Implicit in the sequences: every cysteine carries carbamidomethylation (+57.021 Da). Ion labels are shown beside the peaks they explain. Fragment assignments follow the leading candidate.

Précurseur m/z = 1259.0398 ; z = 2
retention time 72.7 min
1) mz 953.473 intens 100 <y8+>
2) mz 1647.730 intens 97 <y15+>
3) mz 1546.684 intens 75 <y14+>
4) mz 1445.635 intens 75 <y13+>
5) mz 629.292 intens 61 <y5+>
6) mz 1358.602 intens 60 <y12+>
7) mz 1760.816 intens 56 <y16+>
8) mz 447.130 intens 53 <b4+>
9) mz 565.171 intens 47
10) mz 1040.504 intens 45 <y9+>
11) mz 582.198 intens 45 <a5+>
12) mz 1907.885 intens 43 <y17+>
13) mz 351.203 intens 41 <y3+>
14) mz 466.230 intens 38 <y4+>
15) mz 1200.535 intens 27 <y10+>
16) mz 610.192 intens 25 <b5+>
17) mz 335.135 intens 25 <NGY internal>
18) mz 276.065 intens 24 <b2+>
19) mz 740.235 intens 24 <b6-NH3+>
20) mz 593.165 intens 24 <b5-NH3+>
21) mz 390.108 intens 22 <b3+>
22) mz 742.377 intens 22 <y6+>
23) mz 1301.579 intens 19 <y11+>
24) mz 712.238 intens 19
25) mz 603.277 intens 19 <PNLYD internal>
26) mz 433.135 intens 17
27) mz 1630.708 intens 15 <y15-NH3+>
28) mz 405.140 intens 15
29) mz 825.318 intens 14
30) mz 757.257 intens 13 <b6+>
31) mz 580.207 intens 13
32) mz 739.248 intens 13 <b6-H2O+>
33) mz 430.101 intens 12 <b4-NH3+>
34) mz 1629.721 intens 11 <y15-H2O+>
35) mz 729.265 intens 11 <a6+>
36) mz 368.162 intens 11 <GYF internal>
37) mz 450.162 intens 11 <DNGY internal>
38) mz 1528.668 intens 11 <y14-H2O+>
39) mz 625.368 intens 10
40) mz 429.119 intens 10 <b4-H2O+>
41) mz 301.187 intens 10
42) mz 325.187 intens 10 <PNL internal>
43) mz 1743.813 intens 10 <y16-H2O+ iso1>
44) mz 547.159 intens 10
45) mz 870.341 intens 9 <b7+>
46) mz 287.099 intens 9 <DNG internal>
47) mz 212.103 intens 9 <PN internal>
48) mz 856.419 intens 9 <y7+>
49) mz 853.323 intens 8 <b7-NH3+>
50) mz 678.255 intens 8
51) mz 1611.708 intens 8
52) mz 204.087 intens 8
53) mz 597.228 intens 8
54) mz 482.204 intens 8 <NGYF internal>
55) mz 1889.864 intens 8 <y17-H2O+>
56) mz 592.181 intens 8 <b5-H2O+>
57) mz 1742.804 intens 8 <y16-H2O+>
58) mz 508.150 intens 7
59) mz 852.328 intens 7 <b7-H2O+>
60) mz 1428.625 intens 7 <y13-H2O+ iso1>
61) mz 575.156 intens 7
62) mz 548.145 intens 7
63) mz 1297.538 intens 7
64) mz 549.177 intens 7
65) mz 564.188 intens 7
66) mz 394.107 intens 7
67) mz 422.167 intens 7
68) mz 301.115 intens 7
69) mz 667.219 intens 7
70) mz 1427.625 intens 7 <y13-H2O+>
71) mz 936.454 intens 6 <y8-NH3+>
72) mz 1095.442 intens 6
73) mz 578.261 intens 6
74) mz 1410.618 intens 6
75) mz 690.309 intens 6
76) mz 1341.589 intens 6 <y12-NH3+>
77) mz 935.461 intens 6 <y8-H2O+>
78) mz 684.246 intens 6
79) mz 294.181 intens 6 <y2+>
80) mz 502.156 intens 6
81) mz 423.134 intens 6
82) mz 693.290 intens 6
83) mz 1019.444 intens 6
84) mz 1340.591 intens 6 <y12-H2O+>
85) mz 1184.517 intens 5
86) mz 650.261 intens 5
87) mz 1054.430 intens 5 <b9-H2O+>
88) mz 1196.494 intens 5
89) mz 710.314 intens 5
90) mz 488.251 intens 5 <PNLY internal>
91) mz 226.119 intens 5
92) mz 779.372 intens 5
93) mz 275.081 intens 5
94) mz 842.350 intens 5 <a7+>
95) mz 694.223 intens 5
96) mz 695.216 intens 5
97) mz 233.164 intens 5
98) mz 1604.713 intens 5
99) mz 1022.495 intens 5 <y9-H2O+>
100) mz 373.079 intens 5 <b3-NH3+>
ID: CDNGYFLTTSGTCSPNLYDGFK
Match probability: 0.99
Modifications: only the fixed ones | Elemental formula: C109H157N27O38S2 | Monoisotopic mass: 2516.0624 Da | Error: +1.0 ppm | Backbone bonds with an ion: 19 of 21 | Source protein: EGF-like domain-containing protein (EHI_006980, A0A8U0WPN4) | Protein positions: 302-323 | Taxon: Entamoeba histolytica | Neutral mass: 2516.065 Da | Order not shown by the fragments: C1-D2, F21-K22

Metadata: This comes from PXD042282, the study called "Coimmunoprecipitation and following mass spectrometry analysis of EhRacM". The biological source of the sample is Entamoeba histolytica HM-1:IMSS. The proteins had been digested by trypsin. MS used: Orbitrap Fusion Lumos.